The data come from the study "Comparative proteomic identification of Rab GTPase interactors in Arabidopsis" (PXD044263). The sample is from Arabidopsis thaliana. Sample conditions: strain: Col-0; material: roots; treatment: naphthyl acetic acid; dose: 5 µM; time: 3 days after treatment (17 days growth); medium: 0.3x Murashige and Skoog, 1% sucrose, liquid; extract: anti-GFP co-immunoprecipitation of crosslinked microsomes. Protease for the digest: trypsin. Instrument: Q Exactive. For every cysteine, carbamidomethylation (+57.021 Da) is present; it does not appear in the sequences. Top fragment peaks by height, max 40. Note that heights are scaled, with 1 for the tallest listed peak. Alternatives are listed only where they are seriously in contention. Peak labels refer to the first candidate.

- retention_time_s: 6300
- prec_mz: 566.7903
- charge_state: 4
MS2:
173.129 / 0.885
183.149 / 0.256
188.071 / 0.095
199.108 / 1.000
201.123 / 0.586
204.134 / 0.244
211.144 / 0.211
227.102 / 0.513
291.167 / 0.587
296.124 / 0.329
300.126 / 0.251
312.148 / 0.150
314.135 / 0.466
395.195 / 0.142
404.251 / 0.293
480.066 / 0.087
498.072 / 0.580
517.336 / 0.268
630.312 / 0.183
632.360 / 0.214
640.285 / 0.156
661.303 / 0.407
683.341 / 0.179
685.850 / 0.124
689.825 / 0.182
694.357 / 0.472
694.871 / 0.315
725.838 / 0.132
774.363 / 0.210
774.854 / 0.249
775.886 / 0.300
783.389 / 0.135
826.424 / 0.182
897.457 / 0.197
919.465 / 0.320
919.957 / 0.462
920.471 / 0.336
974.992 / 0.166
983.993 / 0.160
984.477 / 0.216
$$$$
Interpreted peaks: 173.129: a(2); 201.123: b(2); 204.134: y(2); 291.167: y(3); 296.124: int PES-H2O; 314.135: int PES; 404.251: y(4); 517.336: y(5); 685.850: y(13)-NH3++; 694.357: y(13)++; 775.886: y(14)++; 783.389: y(7); 826.424: y(15)++; 919.465: y(17)++; 974.992: y(18)-H2O++; 983.993: y(18)++
Proposed peptides:
  VTPESVTYSFGTVLLDLLSGK with a calcium ion in place of two protons (+37.947 Da) (unlocalised) 0.90
Precursor neutral mass: 2263.132 Da